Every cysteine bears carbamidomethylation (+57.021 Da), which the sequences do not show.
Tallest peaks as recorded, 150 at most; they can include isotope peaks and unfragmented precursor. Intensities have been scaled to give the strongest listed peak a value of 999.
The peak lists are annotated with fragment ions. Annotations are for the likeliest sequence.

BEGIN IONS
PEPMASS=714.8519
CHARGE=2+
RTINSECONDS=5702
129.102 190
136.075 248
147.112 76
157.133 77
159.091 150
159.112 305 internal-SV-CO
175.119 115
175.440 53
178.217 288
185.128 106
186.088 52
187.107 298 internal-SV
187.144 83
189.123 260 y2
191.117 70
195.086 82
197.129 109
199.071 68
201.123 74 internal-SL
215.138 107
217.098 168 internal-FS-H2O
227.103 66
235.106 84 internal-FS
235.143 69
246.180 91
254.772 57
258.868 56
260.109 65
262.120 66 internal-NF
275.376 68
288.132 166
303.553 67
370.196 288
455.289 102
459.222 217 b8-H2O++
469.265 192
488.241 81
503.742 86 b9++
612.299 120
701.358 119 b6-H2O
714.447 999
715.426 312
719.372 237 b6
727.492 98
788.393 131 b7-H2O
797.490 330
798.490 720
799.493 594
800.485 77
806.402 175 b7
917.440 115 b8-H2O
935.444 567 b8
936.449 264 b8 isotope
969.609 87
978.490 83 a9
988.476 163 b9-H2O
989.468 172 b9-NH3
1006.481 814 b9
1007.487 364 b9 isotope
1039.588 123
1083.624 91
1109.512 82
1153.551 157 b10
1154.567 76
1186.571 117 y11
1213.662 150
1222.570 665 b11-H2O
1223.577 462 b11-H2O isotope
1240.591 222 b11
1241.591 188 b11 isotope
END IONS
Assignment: KNFESLSEAFSVA - confident, 99%
Theoretical neutral mass: 1427.6933 Da; Precursor mass error: -2.8 ppm; Explained intensity: 48%; Bonds covered: 7 of 12; From protein: Dolichyl-diphosphooligosaccharide--protein glycosyltransferase subunit 2 (RPN2, P04844); Location: 244-256; Termini: one end was not made by the enzyme; Order not shown by the fragments: K1-N2, F3-L6, V12-A13

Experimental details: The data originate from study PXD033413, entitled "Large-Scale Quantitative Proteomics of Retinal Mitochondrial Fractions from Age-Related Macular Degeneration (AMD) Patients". organism=Homo sapiens. Experimental condition: material: retinal pigment epithelium, organelle-enriched fraction; clinical group: early AMD (Minnesota Grading System stage 2). The proteins underwent trypsin digestion. The peptides were measured on Orbitrap Fusion Lumos.